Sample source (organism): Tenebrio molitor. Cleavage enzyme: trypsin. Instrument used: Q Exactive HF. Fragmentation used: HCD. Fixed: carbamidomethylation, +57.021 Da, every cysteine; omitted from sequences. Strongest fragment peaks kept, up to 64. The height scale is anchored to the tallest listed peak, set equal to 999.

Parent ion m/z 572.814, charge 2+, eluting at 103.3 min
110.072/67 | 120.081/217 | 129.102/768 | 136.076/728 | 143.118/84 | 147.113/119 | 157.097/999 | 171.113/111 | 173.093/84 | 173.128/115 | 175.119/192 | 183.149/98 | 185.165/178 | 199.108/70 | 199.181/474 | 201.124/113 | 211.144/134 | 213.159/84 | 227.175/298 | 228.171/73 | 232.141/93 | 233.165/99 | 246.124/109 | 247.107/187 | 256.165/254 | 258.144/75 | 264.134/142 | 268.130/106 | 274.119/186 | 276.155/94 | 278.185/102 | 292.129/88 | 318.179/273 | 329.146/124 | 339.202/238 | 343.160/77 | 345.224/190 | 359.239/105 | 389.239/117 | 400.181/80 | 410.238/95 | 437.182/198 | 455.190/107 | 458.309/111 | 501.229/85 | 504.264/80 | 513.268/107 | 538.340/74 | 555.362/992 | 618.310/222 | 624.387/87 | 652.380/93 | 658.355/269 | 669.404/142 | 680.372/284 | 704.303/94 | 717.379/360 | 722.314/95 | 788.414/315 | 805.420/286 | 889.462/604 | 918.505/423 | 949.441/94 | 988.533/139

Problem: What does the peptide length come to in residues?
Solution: The peptide has 10 residues.

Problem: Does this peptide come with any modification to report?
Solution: Yes. To be listed: carbamylation on the N-terminus.

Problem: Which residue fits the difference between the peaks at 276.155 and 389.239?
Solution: They sit 113.084 apart, and that matches leucine or isoleucine (L/I) (residue mass 113.084).

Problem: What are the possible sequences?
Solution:
  (+43.01)-LVTAVNDIEK (85%)

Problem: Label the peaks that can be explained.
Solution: y1 147.113; y2 276.155; y3 389.239; y4 504.264; y5 618.310; y6 717.379; y7 788.414; y8 889.462; y9 988.533; b1 157.097; b2 256.165; y2-H2O 258.144; b3-H2O 339.202; b4-H2O 410.238; a1 129.102; a2 228.171; int. VND 329.146; int. NDI 343.160; int. AVND 400.181

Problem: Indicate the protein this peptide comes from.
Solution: arginine kinase (GEV33_003663, A0A8J6LH90), residues 245 to 254; the same sequence is also encoded elsewhere (other genes: 1).